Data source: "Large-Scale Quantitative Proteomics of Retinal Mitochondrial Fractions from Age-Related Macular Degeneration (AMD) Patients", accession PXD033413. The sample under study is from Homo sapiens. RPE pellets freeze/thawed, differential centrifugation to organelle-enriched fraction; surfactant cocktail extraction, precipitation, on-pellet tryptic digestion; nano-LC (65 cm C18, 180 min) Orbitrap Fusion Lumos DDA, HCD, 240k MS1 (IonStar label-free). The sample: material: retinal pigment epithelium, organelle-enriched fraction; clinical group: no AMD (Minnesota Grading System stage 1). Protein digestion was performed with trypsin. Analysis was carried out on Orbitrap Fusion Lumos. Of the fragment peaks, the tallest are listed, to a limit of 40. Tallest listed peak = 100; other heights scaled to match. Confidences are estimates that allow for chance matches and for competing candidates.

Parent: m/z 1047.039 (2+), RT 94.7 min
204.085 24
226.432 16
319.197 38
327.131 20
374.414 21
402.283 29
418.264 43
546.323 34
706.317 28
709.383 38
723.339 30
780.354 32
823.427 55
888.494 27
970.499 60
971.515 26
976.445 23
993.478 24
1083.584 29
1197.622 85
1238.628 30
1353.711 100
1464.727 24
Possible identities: {"LGVNNNQGVNIFNYQVATK": "near certain"}
Modifications: none
Elemental formula: C92H145N27O29
Calculated mass: 2092.0702 Da
Backbone bonds with an ion: 9 of 18
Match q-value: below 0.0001
Protein match: Rabankyrin-5 (ANKFY1, Q9P2R3)
Precursor neutral mass: 2092.063 Da
Fragment matches: y3 319.20, y4 418.26, y5 546.32, y6 709.38, y7 823.43, y8 970.50, y9 1083.58, y10 1197.62, y12 1353.71, b7-17 723.34, b8-17 780.35, b10-17 993.48